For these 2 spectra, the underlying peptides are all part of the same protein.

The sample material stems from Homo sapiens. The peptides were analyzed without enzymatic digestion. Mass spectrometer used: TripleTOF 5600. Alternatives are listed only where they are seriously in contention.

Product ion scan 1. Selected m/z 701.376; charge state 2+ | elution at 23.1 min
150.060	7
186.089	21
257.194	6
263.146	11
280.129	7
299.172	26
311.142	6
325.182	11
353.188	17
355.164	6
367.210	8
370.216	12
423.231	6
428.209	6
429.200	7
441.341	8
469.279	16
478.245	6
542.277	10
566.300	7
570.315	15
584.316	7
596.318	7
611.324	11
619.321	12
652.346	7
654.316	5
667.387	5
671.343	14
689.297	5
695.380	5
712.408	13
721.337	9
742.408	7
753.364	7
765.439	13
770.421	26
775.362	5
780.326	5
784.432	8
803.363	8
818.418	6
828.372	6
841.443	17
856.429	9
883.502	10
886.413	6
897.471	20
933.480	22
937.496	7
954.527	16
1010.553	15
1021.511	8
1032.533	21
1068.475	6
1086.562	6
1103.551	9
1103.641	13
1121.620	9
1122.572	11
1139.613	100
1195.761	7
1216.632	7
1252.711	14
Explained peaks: 150.060 = y1 +M, 263.146 = y2 +I, 619.321 = y5 +NLE, 933.480 = y8 +DKA, 1032.533 = y9 +V, 186.089 = b2 +AN, 299.172 = b3 +I, 370.216 = b4 +A, 469.279 = b5 +V, 584.316 = b6 +D, 712.408 = b7 +K, 897.471 = b9 +AN, 1010.553 = b10 +L, 1139.613 = b11 +E, 570.315 = b11^2+, 1252.711 = b12 +I, 1086.562 = y10-17, 353.188 = b4-17, 566.300 = b6-18, 695.380 = b7-17, 765.439 = b8-18, 1121.620 = b11-18, 1122.572 = b11-17
Candidate sequences: {"ANIAVDKANLEIM": "very high, 99%"}

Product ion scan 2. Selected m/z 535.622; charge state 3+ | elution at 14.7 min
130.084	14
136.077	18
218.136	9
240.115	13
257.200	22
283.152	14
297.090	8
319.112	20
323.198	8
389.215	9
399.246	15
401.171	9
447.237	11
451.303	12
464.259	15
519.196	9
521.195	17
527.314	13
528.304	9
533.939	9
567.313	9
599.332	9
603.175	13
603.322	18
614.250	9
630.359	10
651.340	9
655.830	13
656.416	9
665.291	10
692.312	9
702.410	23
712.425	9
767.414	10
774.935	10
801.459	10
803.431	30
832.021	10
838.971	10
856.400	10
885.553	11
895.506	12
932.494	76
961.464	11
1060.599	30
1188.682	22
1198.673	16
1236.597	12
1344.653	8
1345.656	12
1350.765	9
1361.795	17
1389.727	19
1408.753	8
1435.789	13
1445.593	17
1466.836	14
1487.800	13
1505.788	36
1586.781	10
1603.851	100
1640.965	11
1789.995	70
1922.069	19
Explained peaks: 603.322 = y4, 702.410 = y5 +V, 803.431 = y6 +T, 932.494 = y7 +E, 1060.599 = y8 +K, 1188.682 = y9 +K, 630.359 = y10^2+ +A, 464.259 = y11^3+ +M, 1505.788 = y12 +D, 1487.800 = y12-18
Candidate sequences: {"VDMAKKETVWRLE": "very high, 99%"}

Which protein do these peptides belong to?
HLA class II histocompatibility antigen, DR alpha chain (HLA-DRA, P01903).

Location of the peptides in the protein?
VDMAKKETVWRLE (59-71), ANIAVDKANLEIM (86-98).

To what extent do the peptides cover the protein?
The covered part amounts to 26 of 254 residues (10%).